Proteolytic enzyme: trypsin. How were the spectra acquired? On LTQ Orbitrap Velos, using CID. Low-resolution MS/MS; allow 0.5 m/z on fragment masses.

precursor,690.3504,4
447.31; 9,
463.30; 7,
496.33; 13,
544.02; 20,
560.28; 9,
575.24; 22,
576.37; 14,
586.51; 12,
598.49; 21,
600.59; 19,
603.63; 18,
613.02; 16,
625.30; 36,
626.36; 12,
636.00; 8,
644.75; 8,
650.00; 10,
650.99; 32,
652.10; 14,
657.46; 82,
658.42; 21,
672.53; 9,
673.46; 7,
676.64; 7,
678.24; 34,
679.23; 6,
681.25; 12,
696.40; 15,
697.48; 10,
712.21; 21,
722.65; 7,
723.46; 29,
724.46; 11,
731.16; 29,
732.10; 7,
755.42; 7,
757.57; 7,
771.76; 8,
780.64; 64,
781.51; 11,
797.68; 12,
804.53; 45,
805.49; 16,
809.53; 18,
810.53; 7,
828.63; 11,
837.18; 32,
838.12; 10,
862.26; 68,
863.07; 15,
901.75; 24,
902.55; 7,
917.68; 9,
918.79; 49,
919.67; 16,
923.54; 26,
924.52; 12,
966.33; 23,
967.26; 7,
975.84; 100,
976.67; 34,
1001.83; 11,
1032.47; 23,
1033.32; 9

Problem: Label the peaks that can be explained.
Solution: {"496.33": "y4", "544.02": "b10 2+", "600.59": "b11 2+", "625.30": "y5", "650.00": "b12 2+", "650.99": "b18 3+", "676.64": "b13-H2O 2+", "696.40": "y6", "731.16": "y13 2+", "757.57": "b7", "780.64": "y14 2+", "797.68": "b15 2+", "809.53": "y7", "828.63": "b8", "837.18": "y15 2+", "862.26": "b16 2+", "901.75": "y16 2+", "918.79": "b17 2+", "923.54": "y8", "924.52": "y8 M+1", "966.33": "y17 2+", "975.84": "b18 2+", "1001.83": "y18 2+"}

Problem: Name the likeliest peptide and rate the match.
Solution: IM[Oxidation]KPASIAEELVASHEINLAEYEGK (prob. 90%)

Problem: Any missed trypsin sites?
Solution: Count: 0.

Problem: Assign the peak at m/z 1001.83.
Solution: m/z: 1001.83 | Ion: y18 2+ | Description: the last 18 residues (AEELVASHEINLAEYEGK), charge 2+

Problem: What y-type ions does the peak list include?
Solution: y4, y5, y6, y7, y8, y13, y14, y15, y16, y17 and y18.

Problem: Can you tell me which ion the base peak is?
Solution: m/z 975.84 corresponds to b18 2+, i.e. the first 18 residues (IMKPASIAEELVASHEIN), charge 2+.